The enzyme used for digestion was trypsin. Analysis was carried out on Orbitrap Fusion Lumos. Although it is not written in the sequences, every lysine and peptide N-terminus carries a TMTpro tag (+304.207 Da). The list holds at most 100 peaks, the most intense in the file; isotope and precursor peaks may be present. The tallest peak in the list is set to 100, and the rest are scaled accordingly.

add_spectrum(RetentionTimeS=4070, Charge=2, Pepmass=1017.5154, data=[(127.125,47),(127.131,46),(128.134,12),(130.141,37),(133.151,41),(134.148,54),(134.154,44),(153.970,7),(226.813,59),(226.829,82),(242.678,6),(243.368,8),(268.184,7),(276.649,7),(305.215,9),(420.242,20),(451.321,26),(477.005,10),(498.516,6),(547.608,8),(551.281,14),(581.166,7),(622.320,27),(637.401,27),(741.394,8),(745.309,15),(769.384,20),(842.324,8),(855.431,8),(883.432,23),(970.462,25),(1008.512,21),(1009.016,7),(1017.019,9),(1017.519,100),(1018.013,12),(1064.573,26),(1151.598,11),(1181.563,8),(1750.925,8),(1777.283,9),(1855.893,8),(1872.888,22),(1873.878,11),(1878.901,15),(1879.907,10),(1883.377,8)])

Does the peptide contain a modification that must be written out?
The answer is no.

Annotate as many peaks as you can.
451.321 y1 +K; 637.401 y2 +W; 1064.573 y6; 1151.598 y7 +S; 420.242 b1 +D; 551.281 b2 +M; 622.320 b3 +A; 769.384 b4 +F; 883.432 b5 +N; 970.462 b6 +S; 1181.563 b8 +PN; 741.394 a4; 855.431 a5; 1008.512 precursor-H2O^2+; 1017.519 precursor^2+; 305.215 intact tag; 127.125 reporter; 127.131 reporter; 128.134 reporter; 130.141 reporter; 133.151 reporter; 134.148 reporter; 134.154 reporter; 1009.016 precursor-H2O^2+ iso1; 1018.013 precursor^2+ iso1

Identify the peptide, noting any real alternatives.
DMAFNSPNSEWK - 99%

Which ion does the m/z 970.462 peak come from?
The ion b6 gives the peak at m/z 970.462; it corresponds to the first 6 residues (DMAFNS), charge 1+.

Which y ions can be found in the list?
y1, y2, y6 and y7.

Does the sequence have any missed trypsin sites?
It has none.